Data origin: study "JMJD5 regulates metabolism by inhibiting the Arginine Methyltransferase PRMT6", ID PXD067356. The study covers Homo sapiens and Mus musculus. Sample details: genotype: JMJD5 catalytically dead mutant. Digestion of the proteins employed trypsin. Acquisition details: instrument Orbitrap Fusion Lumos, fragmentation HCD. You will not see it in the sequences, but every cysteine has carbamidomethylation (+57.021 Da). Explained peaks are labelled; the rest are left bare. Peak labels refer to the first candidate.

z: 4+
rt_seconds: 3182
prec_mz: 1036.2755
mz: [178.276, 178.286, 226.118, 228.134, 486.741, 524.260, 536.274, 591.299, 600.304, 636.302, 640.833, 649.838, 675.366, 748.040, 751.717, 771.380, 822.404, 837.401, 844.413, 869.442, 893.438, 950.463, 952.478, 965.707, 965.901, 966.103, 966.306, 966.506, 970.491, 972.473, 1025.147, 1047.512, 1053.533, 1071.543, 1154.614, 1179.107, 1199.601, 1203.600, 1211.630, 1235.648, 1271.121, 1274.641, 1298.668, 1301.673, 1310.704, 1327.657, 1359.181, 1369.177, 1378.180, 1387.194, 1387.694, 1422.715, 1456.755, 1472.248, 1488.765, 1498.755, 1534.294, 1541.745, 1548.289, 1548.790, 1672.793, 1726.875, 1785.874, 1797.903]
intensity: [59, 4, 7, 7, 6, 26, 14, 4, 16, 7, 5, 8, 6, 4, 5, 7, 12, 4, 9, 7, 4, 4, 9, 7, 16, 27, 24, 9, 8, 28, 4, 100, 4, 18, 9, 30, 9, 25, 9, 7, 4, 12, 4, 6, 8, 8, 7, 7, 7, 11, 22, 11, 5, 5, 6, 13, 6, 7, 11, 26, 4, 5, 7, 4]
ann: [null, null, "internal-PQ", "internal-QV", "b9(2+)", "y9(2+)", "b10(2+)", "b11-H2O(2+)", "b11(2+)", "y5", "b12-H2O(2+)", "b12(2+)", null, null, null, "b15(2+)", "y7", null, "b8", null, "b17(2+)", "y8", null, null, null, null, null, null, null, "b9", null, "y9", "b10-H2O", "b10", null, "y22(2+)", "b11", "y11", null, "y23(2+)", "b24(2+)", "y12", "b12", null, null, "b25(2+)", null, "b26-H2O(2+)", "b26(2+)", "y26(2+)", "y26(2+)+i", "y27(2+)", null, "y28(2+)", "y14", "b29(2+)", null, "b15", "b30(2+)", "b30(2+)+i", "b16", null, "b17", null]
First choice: EIRESTGAQVQVAGDMLPNSTERAITIAGVPQSVTECVK (99%)
Modifications: only the fixed ones; Chemical formula: C173H293N51O62S2; Calculated monoisotopic mass: 4141.0784 Da; Explained intensity: 68%; Bond coverage: 19 of 38; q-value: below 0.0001; Protein's organism: Homo sapiens